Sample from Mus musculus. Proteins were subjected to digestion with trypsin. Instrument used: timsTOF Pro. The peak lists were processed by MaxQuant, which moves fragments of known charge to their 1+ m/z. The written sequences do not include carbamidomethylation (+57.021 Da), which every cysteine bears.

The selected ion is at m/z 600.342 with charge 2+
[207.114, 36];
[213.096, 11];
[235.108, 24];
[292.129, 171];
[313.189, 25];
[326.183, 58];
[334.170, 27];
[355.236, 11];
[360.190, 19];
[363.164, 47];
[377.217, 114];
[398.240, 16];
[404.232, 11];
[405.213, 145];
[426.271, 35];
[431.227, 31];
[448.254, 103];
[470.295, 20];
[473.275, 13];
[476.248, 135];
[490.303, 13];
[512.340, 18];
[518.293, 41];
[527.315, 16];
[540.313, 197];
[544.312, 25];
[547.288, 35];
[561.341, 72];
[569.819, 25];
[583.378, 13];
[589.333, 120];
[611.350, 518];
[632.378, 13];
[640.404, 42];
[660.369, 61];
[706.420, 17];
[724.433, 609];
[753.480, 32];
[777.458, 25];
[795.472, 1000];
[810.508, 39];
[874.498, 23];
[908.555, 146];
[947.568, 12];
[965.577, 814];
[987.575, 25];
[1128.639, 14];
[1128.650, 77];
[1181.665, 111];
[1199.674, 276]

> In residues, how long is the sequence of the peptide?
Peptide length = 11 residues.

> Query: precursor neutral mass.
Applying (m/z − 1.00728) × 2 yields 1198.669 Da.

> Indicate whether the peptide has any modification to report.
Yes; hydroxyisobutyrylation on K8.

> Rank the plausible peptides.
AYGLALAK[hydroxyisobutyryl]LGH [high]

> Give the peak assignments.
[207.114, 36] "a2";
[213.096, 11] "y2";
[235.108, 24] "b2";
[292.129, 171] "b3";
[313.189, 25] "?";
[326.183, 58] "y3";
[334.170, 27] "?";
[355.236, 11] "internal-GLAL";
[360.190, 19] "?";
[363.164, 47] "?";
[377.217, 114] "a4";
[398.240, 16] "y7 2+";
[404.232, 11] "?";
[405.213, 145] "b4";
[426.271, 35] "?";
[431.227, 31] "?";
[448.254, 103] "a5";
[470.295, 20] "internal-ALAK[hydroxyisobutyryl]";
[473.275, 13] "?";
[476.248, 135] "b5";
[490.303, 13] "?";
[512.340, 18] "internal-LAK[hydroxyisobutyryl]L";
[518.293, 41] "?";
[527.315, 16] "?";
[540.313, 197] "y4";
[544.312, 25] "?";
[547.288, 35] "?";
[561.341, 72] "a6";
[569.819, 25] "?";
[583.378, 13] "?";
[589.333, 120] "b6";
[611.350, 518] "y5";
[632.378, 13] "a7";
[640.404, 42] "?";
[660.369, 61] "b7";
[706.420, 17] "?";
[724.433, 609] "y6";
[753.480, 32] "?";
[777.458, 25] "?";
[795.472, 1000] "y7";
[810.508, 39] "?";
[874.498, 23] "b8";
[908.555, 146] "y8";
[947.568, 12] "?";
[965.577, 814] "y9";
[987.575, 25] "b9";
[1128.639, 14] "y10";
[1128.650, 77] "?";
[1181.665, 111] "?";
[1199.674, 276] "precursor"

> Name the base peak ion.
For m/z 795.472, the assignment is y7: the last 7 residues (ALAKLGH), charge 1+.